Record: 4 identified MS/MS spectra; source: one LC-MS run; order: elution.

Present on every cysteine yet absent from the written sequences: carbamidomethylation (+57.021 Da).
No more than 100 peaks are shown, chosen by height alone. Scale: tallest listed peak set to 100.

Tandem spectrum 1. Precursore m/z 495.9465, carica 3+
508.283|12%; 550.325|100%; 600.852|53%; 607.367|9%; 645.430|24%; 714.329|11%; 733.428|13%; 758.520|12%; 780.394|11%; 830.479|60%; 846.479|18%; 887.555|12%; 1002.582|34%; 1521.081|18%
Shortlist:
  GDITPDELSAVIKK: 90%
Backbone bonds with an ion: 6 of 13
Fragment matches:
550.33 → y10^2
600.85 → y11^2
645.43 → y6
758.52 → y7
887.56 → y8
1002.58 → y9

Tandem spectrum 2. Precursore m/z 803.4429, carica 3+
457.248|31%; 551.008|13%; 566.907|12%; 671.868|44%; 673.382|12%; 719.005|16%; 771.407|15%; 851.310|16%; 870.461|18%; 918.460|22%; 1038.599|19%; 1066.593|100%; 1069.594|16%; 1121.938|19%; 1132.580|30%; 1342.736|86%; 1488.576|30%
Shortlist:
  GDVTEIRVPVPLTLEQQEKEK: 90%
Backbone bonds with an ion: 5 of 20
Fragment matches:
671.87 → y11^2
771.41 → b7
870.46 → b8
918.46 → y7
1038.60 → a10
1066.59 → b10
1132.58 → y9
1342.74 → y11

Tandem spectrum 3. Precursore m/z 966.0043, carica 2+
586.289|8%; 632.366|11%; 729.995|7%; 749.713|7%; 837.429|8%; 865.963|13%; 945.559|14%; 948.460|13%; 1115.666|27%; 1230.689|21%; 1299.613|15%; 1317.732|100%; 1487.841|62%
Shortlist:
  AENEGLSDGLSLIEEVKK: 90%
Backbone bonds with an ion: 7 of 17
Fragment matches:
632.37 → y5
865.96 → y16^2
945.56 → y8
1115.67 → y10
1230.69 → y11
1317.73 → y12
1487.84 → y14

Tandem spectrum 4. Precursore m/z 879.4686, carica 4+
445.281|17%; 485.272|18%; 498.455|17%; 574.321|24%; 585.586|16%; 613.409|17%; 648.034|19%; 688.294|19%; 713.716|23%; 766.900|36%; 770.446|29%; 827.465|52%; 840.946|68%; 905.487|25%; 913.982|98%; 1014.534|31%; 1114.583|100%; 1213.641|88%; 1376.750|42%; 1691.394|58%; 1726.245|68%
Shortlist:
  EIKNGRLAMFAMLGFFIQAYVTGEGPVENLAK: 90%
Backbone bonds with an ion: 10 of 31
Fragment matches:
445.28 → y4
485.27 → b4
574.32 → y5
713.72 → b19^3
766.90 → b14^2
770.45 → y7
827.47 → y8
913.98 → b16^2
1114.58 → y11
1213.64 → y12

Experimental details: This one is from Arabidopsis thaliana. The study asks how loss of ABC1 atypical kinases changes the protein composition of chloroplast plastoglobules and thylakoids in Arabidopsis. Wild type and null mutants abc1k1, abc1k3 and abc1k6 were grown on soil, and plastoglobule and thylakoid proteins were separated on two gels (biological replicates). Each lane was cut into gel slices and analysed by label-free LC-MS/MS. Experimental condition: strain: Col-0; time: 2.5 weeks growth; medium: soil, 16 hour photoperiod. Proteolysis was carried out with trypsin. What were the spectra measured on? Q Exactive.